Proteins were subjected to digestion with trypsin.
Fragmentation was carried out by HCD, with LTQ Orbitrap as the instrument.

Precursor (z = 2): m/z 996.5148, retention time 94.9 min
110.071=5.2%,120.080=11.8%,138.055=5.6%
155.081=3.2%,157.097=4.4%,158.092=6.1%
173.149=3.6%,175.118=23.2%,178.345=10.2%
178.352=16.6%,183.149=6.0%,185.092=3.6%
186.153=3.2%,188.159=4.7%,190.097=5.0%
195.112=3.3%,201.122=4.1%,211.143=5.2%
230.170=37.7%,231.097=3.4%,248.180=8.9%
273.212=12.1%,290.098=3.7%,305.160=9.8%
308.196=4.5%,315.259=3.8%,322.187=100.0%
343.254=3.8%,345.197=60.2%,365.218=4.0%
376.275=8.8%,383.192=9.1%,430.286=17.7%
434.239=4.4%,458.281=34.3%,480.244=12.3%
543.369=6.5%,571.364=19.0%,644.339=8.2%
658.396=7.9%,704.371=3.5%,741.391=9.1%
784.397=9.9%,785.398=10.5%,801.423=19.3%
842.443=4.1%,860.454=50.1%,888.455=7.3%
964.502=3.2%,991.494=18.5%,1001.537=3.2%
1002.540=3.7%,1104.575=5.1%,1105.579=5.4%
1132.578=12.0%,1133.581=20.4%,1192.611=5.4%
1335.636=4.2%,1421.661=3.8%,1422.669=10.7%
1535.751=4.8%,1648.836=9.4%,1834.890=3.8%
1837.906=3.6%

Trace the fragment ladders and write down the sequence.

Precursor at m/z 996.5148 and 2+, hence neutral mass 1991.015 Da.

The y ladder begins at 19.018 (water plus a proton) and is read from the C-terminus:
y1 175.118: +156.100 = R
y2 322.187: +147.069 = F
y ion 704.371: +382.184 = a gap (residues unknown)
y ion 801.423: +97.052 = P
y ion 888.455: +87.032 = S
y ion 1001.537: +113.082 = L/I
y ion 1132.578: +131.041 = M
y ion 1421.661: +289.083 = possibly C(+57.02) + E
Subtract the last y ion from the whole peptide (MH+): 570.36 = a gap (residues unknown)

b fragments, read from the N-terminus, starting with one proton (1.007):
b1 345.197: +344.190 = D with the terminal +229.16
b2 458.281: +113.084 = L/I
b3 571.364: +113.083 = L/I
b4 658.396: +87.032 = S
b6 860.454: +202.058 = possibly A + M, or D + S
b7 991.494: +131.040 = M
b8 1104.575: +113.081 = L/I

What the steps support is (tmt)-DLLS[gap 202.058]MLSP[gap 382.184]FR; they leave the rest open. I and L are not distinguished.

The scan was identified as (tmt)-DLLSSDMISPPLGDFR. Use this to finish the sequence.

SD weighs 202.059, for the gap of 202.058.
PLGD weighs 382.185, for the gap of 382.184.
Its calculated mass is 1991.024 Da, and the precursor gives 1991.015.

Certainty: 99%
Peaks accounted for:
immonium F 120.08
int. SP-CO 157.10
y(1)-NH3 158.09
y(1) 175.12
int. PL-CO 183.15
int. SP 185.09
int. PP 195.11
int. LS 201.12
int. PL 211.14
whole tag 230.17
int. SSD 290.10
y(2)-NH3 305.16
int. PPL 308.20
y(2) 322.19
b(1) 345.20
int. PPLG 365.22
int. PLGD 383.19
a(2) 430.29
b(2) 458.28
int. PPLGD 480.24
a(3) 543.37
b(3) 571.36
b(4) 658.40
y(6) 704.37
y(7)-NH3 784.40
y(7) 801.42
b(6)-H2O 842.44
b(6) 860.45
y(8) 888.46
b(7) 991.49
y(9) 1001.54
y(9) M+1 1002.54
b(8) 1104.58
b(8) M+1 1105.58
y(10) 1132.58
y(13) 1421.66